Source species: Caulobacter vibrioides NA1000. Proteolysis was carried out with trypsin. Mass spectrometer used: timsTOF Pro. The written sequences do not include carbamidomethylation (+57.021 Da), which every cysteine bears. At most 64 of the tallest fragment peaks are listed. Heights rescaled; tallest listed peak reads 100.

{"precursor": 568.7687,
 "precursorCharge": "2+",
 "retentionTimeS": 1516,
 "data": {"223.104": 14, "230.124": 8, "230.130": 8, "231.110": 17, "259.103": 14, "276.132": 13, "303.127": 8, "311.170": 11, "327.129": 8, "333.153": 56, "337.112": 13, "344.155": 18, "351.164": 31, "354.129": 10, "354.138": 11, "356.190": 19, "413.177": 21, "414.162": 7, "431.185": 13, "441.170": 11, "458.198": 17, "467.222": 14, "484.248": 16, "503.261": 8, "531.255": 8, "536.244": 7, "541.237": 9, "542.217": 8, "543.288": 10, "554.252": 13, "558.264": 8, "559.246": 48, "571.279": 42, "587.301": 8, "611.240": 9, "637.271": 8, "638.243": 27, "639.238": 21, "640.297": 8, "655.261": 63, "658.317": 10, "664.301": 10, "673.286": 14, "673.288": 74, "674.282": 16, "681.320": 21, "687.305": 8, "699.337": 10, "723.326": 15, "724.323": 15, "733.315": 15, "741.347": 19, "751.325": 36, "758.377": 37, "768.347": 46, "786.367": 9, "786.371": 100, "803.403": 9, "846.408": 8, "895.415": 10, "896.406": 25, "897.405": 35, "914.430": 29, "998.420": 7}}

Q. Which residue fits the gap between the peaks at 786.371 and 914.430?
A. With a residue mass of 128.059, glutamine (Q) matches the gap of 128.059.

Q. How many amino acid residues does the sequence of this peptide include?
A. The peptide is 10 residues long.

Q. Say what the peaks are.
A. y2 at 223.104, b3 at 303.127, y3-H2O at 333.153, int. QSQ at 344.155, y3 at 351.164, int. QNI at 356.190, b4-H2O at 413.177, b4-NH3 at 414.162, b4 at 431.185, int. SQQN at 458.198, int. QQNI at 484.248, int. NIQF at 503.261, b5-H2O at 541.237, b5-NH3 at 542.217, b5 at 559.246, b6 at 673.288, a7 at 758.377, b7-H2O at 768.347, b7 at 786.371, b8-H2O at 896.406, b8-NH3 at 897.405, b8 at 914.430

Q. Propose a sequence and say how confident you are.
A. SQSQQNIQFG
Probability: 99%